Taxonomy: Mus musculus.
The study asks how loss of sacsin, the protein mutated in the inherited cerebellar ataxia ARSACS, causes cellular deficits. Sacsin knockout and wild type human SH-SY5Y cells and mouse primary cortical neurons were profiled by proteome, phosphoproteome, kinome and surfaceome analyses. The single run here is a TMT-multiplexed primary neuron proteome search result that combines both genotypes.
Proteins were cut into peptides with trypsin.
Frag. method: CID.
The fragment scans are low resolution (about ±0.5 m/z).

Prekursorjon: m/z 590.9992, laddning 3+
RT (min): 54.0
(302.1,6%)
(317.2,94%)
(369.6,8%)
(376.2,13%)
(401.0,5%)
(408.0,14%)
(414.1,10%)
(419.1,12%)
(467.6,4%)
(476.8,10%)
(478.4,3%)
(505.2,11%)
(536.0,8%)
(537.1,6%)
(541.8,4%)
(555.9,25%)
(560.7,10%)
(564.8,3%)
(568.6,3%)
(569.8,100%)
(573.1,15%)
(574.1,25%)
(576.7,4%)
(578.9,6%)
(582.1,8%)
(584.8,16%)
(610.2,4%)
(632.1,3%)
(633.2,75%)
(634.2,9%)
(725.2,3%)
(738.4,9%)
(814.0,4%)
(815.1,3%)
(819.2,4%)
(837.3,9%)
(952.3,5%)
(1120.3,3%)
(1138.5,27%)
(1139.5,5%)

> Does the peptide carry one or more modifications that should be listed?
Yes. To report: a TMT 6/10/11-plex tag on the N-terminus, carbamidomethylation on C11 and a TMT 6/10/11-plex tag on K12.

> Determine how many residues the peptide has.
It contains 12 residues.

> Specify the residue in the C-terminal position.
K (lysine).

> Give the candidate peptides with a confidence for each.
1. [TMT6plex]-AIPVQVDGEPC[Carbamidomethyl]K[TMT6plex] (confidence 0.99)

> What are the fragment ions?
  317.2 y3²⁺
  376.2 y1
  414.1 b2
  419.1 b6²⁺
  476.8 b7²⁺
  505.2 b8²⁺
  536.0 y2
  560.7 b9-H2O²⁺
  569.8 b9²⁺
  584.8 parent-H2O³⁺
  610.2 b4
  633.2 y3
  634.2 y3 13C
  738.4 b5
  819.2 y5
  837.3 b6
  952.3 b7
  1138.5 b9
  1139.5 b9 13C

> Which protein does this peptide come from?
Diacylglycerol kinase zeta (Dgkz, Q80UP3), residues 595 to 606.

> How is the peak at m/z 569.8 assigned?
Identity of m/z 569.8: b9²⁺ - the first 9 residues (AIPVQVDGE), charge 2+.

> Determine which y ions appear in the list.
y1, y2, y3 and y5.

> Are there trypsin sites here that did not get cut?
Zero missed sites.